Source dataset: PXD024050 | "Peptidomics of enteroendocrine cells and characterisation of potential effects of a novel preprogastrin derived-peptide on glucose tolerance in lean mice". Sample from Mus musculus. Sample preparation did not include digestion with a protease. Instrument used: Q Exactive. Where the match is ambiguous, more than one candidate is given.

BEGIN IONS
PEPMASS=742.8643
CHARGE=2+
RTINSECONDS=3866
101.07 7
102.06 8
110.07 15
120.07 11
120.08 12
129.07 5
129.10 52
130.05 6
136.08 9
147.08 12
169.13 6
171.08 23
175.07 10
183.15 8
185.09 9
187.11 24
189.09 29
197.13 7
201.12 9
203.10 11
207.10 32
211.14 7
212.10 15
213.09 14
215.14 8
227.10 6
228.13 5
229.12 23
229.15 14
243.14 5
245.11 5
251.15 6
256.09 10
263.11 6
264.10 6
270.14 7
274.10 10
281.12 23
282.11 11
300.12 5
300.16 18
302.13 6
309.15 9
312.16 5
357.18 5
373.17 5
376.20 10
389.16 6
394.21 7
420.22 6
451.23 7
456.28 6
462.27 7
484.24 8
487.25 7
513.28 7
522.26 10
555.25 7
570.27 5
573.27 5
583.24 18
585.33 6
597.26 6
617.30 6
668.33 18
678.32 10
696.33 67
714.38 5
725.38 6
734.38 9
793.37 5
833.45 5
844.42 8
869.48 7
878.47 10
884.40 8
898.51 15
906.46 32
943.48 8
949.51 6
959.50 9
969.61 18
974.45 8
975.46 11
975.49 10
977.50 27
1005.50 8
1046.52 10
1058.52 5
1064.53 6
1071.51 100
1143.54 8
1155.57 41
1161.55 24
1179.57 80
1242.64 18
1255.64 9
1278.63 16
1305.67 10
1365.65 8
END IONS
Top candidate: SSGDVHLPIASDVST
Reliability: 99%
Not ruled out: n/a
Modified residues: none; Elemental formula: C62H101N17O25; Calculated mass: 1483.7155 Da; Explained intensity: 37%; Bond coverage: 9 of 14; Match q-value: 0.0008; Protein match: Phosphatidylinositol-binding clathrin assembly protein (Picalm, Q7M6Y3); Organism: Mus musculus; Observed mass: 1483.714 Da; Order taken from the database: G3-H6, P8-I9
Assignments: y1 120.07, y2 207.10, b2 175.07, b6 583.24, b7 696.33, b9 906.46, b10 977.50, b11 1064.53, b12 1179.57, b13 1278.63, b14 1365.65, y1-H2O 102.06, y2-H2O 189.09, b7-H2O 678.32, b11-H2O 1046.52, b12-H2O 1161.55, a2 147.08, a6 555.25, a7 668.33, a9 878.47, internal ASD-H2O 256.09, internal ASD 274.10, internal SDV 302.13, internal ASDV 373.17, internal SDVS 389.16, internal PIASD 484.24, H immonium 110.07